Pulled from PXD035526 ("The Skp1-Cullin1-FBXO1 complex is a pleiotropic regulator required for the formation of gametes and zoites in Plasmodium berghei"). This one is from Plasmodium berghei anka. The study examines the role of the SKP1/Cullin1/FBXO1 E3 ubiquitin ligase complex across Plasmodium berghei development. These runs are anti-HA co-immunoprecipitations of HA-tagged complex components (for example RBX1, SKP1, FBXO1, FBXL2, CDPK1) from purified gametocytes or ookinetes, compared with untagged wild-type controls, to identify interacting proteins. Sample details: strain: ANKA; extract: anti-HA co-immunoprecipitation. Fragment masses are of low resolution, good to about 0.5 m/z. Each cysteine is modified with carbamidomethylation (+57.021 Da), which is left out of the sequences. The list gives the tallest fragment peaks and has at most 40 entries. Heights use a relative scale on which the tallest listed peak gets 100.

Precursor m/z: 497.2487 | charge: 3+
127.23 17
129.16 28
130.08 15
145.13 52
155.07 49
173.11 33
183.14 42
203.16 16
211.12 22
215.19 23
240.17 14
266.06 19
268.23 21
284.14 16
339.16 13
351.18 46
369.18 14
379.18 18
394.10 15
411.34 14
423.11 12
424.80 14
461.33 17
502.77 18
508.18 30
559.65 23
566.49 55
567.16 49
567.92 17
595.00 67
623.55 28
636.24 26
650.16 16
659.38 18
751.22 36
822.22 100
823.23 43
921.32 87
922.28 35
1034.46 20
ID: ATEGPIVADKNCSK
Chance of being right: 99%
Runners-up: none
PTMs: only the fixed ones | Bonds covered: 10 of 13 | Measured neutral mass: 1488.724 Da | Order not shown by the fragments: A1-T2, C12-K14
Explained peaks: y1-H2O+ (129.16); a2+ (145.13); b2-H2O+ (155.07); b2+ (173.11); b3-H2O+ (284.14); y3+ (394.10); y8++ (461.33); y4+ (508.18); y10++ (566.49); y11++ (595.00); y5+ (636.24); y12++ (659.38); y6+ (751.22); y7+ (822.22); y7+ iso1 (823.23); y8+ (921.32); y8+ iso1 (922.28); y9+ (1034.46)